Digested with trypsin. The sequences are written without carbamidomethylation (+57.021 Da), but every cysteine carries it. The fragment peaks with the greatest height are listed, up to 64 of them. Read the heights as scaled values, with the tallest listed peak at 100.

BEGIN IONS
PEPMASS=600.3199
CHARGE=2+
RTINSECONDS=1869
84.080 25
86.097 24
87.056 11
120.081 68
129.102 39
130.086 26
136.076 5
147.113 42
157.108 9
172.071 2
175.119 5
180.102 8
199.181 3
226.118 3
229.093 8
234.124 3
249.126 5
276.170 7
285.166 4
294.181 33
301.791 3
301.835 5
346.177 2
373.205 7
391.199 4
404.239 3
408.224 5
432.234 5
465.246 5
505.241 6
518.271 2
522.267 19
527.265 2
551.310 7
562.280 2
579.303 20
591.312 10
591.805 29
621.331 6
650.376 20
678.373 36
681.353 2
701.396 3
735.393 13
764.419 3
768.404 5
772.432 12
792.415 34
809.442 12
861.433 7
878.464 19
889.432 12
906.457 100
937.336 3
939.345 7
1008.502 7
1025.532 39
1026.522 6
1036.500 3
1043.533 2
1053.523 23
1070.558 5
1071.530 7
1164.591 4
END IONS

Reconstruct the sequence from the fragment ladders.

Precursor record: m/z 600.3199 | charge 2+ | neutral mass 1198.625 Da.

y series read C-terminus first; origin at water plus a proton (19.018):
y1 147.113: +128.095 = K
y2 294.181: +147.068 = F
y3 408.224: +114.043 = N
y4 465.246: +57.022 = G
y5 522.267: +57.021 = G
y6 621.331: +99.064 = V
y7 768.404: +147.073 = F
y9 1043.533: +275.129 = a gap, perhaps F + Q, or K + M(+15.99)
MH+ exceeds the last y ion by 156.10, corresponding to R

b series, read from the N-terminus, beginning at a proton (1.007):
b2 285.166: +284.159 = a gap, perhaps Q + R
b3 432.234: +147.068 = F
b4 579.303: +147.069 = F
b5 678.373: +99.070 = V
b6 735.393: +57.020 = G
b7 792.415: +57.022 = G
b8 906.457: +114.042 = N
b9 1053.523: +147.066 = F
Mass difference, last b ion to MH+ minus H2O: 128.10 = K

Joining the ladders at b 285.166 and y 1043.533: 128.06 = Q

Calculated mass 1198.625 Da; matched peptide RQFFVGGNFK.

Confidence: high
Assigned peaks:
| m/z | ion |
|---|---|
| 906.457 | b8 |
| 120.081 | immonium F |
| 147.113 | y1 |
| 129.102 | y1-H2O |
| 1025.532 | a9 |
| 678.373 | b5 |
| 792.415 | b7 |
| 294.181 | y2 |
| 591.805 | p-NH3++ |
| 130.086 | y1-NH3 |
| 84.080 | immonium K-NH3 |
| 1053.523 | b9 |
| 579.303 | b4 |
| 650.376 | a5 |
| 878.464 | a8 |
| 522.267 | y5 |
| 735.393 | b6 |
| 889.432 | b8-NH3 |
| 87.056 | immonium N |
| 591.312 | p-H2O++ |
| 229.093 | GGN internal |
| 551.310 | a4 |
| 276.170 | y2-H2O |
| 505.241 | y5-NH3 |
| 621.331 | y6 |
| 432.234 | b3 |
| 465.246 | y4 |
| 408.224 | y3 |
| 768.404 | y7 |
| 285.166 | b2 |
| 391.199 | y3-NH3 |
| 1036.500 | b9-NH3 |
| 764.419 | a7 |
| 404.239 | a3 |
| 527.265 | b9++ |
| 562.280 | b4-NH3 |
| 172.071 | GN internal |
| 1043.533 | y9 |